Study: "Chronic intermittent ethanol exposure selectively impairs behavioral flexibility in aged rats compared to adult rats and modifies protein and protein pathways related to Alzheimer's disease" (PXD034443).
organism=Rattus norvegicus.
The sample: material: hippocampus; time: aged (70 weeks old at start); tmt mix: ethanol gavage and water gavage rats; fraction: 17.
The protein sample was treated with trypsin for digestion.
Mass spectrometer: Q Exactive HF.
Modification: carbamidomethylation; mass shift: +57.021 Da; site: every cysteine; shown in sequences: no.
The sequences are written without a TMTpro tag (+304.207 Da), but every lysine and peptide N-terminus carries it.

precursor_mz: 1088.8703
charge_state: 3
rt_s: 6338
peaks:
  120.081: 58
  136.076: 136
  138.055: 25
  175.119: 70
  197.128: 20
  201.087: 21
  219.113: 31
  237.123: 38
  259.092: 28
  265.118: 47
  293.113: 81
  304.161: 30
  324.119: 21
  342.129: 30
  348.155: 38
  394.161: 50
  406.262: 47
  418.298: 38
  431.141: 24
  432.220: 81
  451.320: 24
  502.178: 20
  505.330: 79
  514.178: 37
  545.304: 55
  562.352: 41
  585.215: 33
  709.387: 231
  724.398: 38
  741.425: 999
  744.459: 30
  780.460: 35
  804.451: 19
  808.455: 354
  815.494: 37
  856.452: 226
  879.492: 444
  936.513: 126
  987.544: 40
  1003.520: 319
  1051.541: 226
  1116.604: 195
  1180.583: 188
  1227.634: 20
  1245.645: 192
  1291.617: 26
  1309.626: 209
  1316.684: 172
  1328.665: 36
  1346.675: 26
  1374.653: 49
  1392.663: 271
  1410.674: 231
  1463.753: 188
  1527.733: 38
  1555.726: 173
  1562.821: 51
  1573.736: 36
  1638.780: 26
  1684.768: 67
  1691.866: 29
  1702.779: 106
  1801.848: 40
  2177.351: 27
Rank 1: TVGM[+15.9949]VAGDEETYEVFAELFDPVIQER
How sure: secure
Competing matches: -
PTMs: oxidation on M4
Formula: C139[13C]7H223N31[15N]2O49S
Theoretical neutral mass: 3263.5869 Da
Matched intensity: 94%
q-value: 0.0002
From protein: Creatine kinase U-type, mitochondrial (Ckmt1, P25809)
Protein's organism: Rattus norvegicus
Observed mass: 3263.589 Da
Residues the ladder does not order: P21-V22
Assignments: 175.119 y1; 304.161 y2; 432.220 y3; 545.304 y4; 741.425 y6; 856.452 y7; 1003.520 y8; 1116.604 y9; 1245.645 y10; 1316.684 y11; 1463.753 y12; 1562.821 y13; 1691.866 y14; 406.262 b1; 505.330 b2; 562.352 b3; 709.387 b4; 808.455 b5; 879.492 b6; 936.513 b7; 1051.541 b8; 1180.583 b9; 1309.626 b10; 1410.674 b11; 1573.736 b12; 1702.779 b13; 1801.848 b14; 724.398 y6-NH3; 1227.634 y10-H2O; 744.459 b5-CH4SO; 815.494 b6-CH4SO; 987.544 b8-CH4SO; 1291.617 b10-H2O; 1346.675 b11-CH4SO; 1392.663 b11-H2O; 1555.726 b12-H2O; 1638.780 b13-CH4SO; 1684.768 b13-H2O; 780.460 a5; 197.128 internal PV; 201.087 internal AE; 219.113 internal FA; 237.123 internal TY-CO; 259.092 internal EE; 265.118 internal TY; 293.113 internal YE; 348.155 internal FAE; 394.161 internal ETY; 431.141 internal GDEE; 120.081 F immonium; 136.076 Y immonium